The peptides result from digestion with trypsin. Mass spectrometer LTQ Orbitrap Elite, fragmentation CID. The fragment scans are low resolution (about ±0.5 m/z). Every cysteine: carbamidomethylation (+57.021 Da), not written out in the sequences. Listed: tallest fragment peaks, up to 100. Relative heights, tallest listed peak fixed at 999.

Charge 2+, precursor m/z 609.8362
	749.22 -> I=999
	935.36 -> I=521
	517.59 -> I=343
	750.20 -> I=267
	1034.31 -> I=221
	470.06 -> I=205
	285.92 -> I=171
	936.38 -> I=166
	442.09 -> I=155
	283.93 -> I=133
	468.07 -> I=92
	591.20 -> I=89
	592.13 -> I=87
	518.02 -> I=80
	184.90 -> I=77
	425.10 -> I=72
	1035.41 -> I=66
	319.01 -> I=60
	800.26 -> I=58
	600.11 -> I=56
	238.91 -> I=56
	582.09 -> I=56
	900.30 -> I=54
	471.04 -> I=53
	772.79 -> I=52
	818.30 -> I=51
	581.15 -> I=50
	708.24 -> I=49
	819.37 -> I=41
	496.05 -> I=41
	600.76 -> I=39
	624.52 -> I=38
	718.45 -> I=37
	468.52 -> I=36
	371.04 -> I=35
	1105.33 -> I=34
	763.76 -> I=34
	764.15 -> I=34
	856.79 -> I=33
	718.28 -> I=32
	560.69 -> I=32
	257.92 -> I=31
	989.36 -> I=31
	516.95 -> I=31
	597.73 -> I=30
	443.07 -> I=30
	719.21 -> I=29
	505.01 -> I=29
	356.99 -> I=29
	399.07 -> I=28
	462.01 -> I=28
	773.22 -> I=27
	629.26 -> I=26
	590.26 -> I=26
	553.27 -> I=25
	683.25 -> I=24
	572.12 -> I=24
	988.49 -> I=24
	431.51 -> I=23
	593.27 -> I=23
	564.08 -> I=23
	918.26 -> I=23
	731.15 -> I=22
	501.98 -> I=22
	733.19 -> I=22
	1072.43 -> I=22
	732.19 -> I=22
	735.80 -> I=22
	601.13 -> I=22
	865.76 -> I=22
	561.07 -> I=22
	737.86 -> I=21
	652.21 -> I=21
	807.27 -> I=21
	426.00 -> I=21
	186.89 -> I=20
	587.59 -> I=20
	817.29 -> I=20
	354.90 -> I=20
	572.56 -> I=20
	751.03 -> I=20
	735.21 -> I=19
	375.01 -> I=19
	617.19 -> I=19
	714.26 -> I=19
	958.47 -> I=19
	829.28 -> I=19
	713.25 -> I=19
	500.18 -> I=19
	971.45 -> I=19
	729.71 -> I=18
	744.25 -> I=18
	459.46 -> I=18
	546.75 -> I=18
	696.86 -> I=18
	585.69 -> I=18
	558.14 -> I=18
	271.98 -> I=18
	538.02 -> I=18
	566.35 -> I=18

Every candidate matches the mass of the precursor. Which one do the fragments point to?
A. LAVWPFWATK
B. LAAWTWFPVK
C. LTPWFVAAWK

A.

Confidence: 99%
Ions assigned: 184.90 = b2, 283.93 = b3, 319.01 = y3, 442.09 = a4, 468.07 = y7^2+, 470.06 = b4, 471.04 = b4 M+1, 505.01 = y4, 517.59 = y8^2+, 652.21 = y5, 714.26 = b6, 749.22 = y6, 750.20 = y6 M+1, 900.30 = b7, 918.26 = y7-NH3, 935.36 = y7, 936.38 = y7 M+1, 1034.31 = y8, 1035.41 = y8 M+1, 1072.43 = b9, 1105.33 = y9